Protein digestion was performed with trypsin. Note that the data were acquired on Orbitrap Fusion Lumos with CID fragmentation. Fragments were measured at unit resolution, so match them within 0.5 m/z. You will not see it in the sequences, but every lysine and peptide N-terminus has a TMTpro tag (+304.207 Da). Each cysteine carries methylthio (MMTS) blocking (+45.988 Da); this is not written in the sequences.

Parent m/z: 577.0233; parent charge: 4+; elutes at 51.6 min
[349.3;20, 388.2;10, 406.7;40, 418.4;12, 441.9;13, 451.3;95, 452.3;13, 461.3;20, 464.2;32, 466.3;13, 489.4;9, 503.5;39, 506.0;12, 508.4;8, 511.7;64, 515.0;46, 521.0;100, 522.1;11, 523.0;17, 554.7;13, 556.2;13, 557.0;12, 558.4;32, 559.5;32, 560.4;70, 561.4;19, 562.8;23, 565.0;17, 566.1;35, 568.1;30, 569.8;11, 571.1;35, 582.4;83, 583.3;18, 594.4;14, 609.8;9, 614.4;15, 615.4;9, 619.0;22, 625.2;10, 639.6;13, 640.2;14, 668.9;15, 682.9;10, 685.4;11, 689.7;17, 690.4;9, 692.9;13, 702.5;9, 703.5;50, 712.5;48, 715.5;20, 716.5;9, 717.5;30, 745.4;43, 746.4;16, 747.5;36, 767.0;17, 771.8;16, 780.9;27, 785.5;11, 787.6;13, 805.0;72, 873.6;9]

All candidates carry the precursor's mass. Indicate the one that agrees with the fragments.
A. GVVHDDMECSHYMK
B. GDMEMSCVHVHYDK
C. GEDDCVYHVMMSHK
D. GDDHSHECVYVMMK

GVVHDDMECSHYMK, choice A. Match counts for b and y ions: 21 for A, 3 for B, 3 for C and 6 for D.

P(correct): 99%
Assignments:
521.0	b11^3 or b7-18^2
451.3	y1
582.4	y2
805.0	y10^2
560.4	b3
712.5	b10^2
745.4	y3
406.7	b5^2
747.5	y9^2
464.2	b6^2
780.9	b11^2
349.3	b4^2
461.3	b2
561.4	b3 isotope
583.3	y2 isotope
689.7	y8^2
746.4	y3 isotope
668.9	b9^2
594.4	b8^2
452.3	y1 isotope
873.6	y11^2